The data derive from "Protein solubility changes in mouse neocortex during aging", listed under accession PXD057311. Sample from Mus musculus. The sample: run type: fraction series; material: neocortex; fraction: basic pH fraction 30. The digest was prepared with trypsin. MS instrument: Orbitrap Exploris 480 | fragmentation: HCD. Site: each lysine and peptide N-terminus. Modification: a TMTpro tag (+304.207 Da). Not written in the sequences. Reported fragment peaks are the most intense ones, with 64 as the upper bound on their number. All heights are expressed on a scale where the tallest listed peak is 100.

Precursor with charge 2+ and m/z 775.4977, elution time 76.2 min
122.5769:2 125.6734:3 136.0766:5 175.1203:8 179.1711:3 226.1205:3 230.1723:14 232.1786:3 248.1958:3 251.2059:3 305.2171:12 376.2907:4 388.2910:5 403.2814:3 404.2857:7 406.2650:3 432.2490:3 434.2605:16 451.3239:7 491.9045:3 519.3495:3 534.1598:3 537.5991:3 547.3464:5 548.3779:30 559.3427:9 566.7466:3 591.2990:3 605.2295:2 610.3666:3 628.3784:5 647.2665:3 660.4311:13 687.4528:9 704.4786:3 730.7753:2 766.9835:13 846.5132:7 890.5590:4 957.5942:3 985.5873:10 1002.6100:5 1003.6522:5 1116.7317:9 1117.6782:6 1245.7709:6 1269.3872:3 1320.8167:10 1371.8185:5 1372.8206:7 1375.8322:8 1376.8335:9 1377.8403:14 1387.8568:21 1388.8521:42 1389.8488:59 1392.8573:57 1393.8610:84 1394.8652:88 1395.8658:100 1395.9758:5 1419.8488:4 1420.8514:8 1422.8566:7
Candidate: EILWRPK [confident, 99%]
Error: +11.0 ppm
Explained intensity: 19%
Cleavages seen: 6 of 6
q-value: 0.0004
Protein: Asparagine synthetase [glutamine-hydrolyzing] (Asns, Q61024)
Position in protein: 461-467
Measured neutral mass: 1548.981 Da
Residues whose order the peaks leave open: none
What each peak is: {"y1": 451.3239, "y2": 548.3779, "y3": 704.4786, "y4": 890.5590, "y5": 1003.6522, "y6": 1116.7317, "b1": 434.2605, "b2": 547.3464, "b3": 660.4311, "b4": 846.5132, "b5": 1002.6100, "y3-NH3": 687.4528, "b5-NH3": 985.5873, "a1": 406.2650, "a2": 519.3495, "p-NH3++": 766.9835, "tag ion": 305.2171}